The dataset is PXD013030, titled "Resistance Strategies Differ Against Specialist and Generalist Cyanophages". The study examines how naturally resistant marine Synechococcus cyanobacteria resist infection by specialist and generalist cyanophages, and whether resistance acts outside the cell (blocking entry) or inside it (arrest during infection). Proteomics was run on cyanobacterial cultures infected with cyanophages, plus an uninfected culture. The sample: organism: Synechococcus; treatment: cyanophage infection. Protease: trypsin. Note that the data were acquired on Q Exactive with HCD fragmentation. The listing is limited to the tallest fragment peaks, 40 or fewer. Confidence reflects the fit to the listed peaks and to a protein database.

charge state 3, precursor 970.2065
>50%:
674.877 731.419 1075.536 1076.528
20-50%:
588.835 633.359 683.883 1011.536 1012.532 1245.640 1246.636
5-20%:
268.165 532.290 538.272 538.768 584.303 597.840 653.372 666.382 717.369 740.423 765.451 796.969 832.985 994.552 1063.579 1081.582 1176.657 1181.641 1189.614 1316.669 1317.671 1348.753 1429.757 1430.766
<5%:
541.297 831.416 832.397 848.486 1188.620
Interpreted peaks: b3 = 268.165, y10²⁺ = 538.272, y7-CH4SO = 653.372, b7 = 666.382, y7 = 717.369, b8 = 765.451, y8 = 831.416, b9-H2O = 848.486, b11 = 994.552, y10-CH4SO = 1011.536, y10-CH4SO M+1 = 1012.532, b12-H2O = 1063.579, y10 = 1075.536, b12 = 1081.582, b13-H2O = 1176.657, y12-CH4SO = 1181.641, y11 = 1188.620, y11 M+1 = 1189.614, y12 = 1245.640, y12 M+1 = 1246.636, y13 = 1316.669, y13 M+1 = 1317.671, b15-H2O = 1348.753, y14 = 1429.757, y14 M+1 = 1430.766
Candidates:
1) VPADVLAVTGASIATLLAGIPFNGPM[Oxidation]AAVR [85%]
Mods: oxidation on M26
Theoretical neutral mass: 2907.5892 Da
Error: +2.9 ppm
Observed mass: 2907.598 Da